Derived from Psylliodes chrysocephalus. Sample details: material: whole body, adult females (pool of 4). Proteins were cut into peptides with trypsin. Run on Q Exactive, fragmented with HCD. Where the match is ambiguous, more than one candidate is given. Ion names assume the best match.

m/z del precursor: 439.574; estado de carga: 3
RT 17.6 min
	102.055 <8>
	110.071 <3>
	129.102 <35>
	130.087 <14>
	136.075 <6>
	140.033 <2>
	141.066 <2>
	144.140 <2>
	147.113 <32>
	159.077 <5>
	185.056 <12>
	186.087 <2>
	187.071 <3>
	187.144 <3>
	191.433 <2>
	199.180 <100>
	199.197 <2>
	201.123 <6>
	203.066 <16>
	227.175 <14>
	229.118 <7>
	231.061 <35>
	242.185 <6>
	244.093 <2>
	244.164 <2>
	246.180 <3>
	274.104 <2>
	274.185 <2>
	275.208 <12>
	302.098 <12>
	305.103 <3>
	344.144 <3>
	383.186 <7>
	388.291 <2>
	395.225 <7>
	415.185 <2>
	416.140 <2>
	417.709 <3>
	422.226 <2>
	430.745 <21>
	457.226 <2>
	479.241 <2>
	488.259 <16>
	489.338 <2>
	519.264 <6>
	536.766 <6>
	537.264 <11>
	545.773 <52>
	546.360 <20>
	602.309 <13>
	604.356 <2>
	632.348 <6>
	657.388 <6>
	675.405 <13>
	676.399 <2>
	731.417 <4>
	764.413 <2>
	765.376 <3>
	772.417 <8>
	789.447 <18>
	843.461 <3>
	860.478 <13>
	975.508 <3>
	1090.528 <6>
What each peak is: y(1) +K (147.113), y(2) +K (275.208), y(3) +L (388.291), y(4) +T (489.338), y(5) +G (546.360), y(6) +E (675.405), y(7) +N (789.447), y(7)^2 (395.225), y(8) +A (860.478), y(8)^2 (430.745), y(9) +D (975.508), y(9)^2 (488.259), y(10) +D (1090.528), y(10)^2 (545.773), y(11)^2 +I (602.309), b(2) +LI (227.175), b(4) +DD (457.226), y(1)-H2O (129.102), y(1)-NH3 (130.087), y(6)-H2O (657.388), y(7)-NH3 (772.417), y(8)-NH3 (843.461), y(8)-NH3^2 (422.226), y(10)-H2O^2 (536.766), y(10)-NH3^2 (537.264), a(2) (199.180), internal-GT-H2O (141.066), internal-GT (159.077), internal-AN (186.087), internal-DA (187.071), internal-ID-CO (201.123), internal-DD-CO (203.066), internal-ID (229.118), internal-DD (231.061), internal-LK (242.185), internal-NE (244.093), internal-DDA (302.098), internal-IDD (344.144), internal-IDDA (415.185), internal-DDAN (416.140), imm(E) (102.055)
Proposed peptide: LIDDANEGTLKK
Match confidence: 0.99
Molecular formula: C56H97N15O21 | Calculated monoisotopic mass: 1315.6983 Da | Share of listed intensity explained: 87% | Backbone bonds with an ion: 11 of 11 | Taxon: Psylliodes chrysocephalus | Measured neutral mass: 1315.700 Da | Order not fixed by the main ion series: none